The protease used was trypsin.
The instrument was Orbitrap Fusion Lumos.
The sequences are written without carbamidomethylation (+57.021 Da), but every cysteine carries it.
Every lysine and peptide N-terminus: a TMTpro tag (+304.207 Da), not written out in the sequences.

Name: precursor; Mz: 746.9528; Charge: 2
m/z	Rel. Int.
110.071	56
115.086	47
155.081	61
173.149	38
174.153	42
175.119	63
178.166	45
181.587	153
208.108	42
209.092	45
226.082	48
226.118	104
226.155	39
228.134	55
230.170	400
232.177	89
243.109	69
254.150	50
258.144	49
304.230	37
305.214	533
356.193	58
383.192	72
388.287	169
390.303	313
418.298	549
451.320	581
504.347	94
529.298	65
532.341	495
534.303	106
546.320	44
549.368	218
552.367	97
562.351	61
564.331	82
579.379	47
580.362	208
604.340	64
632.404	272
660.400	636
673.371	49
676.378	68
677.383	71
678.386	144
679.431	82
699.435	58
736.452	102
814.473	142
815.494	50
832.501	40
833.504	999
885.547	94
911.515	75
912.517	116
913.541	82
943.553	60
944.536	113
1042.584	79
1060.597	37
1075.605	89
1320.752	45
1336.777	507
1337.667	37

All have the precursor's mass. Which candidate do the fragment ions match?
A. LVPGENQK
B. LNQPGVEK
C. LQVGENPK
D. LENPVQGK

Candidate B, LNQPGVEK.

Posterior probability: 0.99
Annotated peaks: {"y(1) +K": 451.320, "y(2) +E": 580.362, "y(3) +V": 679.431, "y(4) +G": 736.452, "y(5) +P": 833.504, "y(7) +NQ": 1075.605, "b(1) +L": 418.298, "b(2) +N": 532.341, "b(3) +Q": 660.400, "b(5) +PG": 814.473, "b(6) +V": 913.541, "b(7) +E": 1042.584, "y(2)-H2O": 562.351, "y(5)-H2O": 815.494, "y(6)-H2O": 943.553, "y(6)-NH3": 944.536, "y(7)-H2O(2+)": 529.298, "a(1)": 390.303, "a(2)": 504.347, "a(3)": 632.404, "a(6)": 885.547, "int(PG)": 155.081, "int(QP)": 226.118, "int(NQ)": 243.109, "int(PGV)": 254.150, "int(PGVE)": 383.192, "intact tag": 305.214}